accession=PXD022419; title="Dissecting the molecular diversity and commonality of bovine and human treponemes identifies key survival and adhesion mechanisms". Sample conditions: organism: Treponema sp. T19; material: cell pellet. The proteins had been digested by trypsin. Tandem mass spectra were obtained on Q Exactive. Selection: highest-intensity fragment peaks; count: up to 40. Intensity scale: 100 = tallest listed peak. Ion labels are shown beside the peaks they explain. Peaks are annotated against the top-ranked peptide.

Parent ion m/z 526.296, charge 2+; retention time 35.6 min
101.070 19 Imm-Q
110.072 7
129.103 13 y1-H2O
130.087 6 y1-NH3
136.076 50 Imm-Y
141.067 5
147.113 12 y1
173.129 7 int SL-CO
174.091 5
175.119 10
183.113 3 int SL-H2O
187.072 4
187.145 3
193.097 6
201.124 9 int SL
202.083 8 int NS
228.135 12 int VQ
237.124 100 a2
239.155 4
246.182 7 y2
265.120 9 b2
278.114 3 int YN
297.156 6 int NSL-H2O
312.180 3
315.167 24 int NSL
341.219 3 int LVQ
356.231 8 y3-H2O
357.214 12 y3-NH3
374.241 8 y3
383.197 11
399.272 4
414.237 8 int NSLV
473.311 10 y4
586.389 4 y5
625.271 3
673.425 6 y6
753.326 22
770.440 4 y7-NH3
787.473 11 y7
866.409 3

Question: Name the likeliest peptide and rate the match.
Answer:
- TYNSLVQVK (0.99)

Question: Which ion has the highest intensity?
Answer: At m/z 237.124 the ion is a2, which denotes the first 2 residues (TY), charge 1+, minus CO.

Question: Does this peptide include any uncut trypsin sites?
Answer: None were missed.

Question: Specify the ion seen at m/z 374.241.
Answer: The ion y3 gives the peak at m/z 374.241; it corresponds to the last 3 residues (QVK), charge 1+.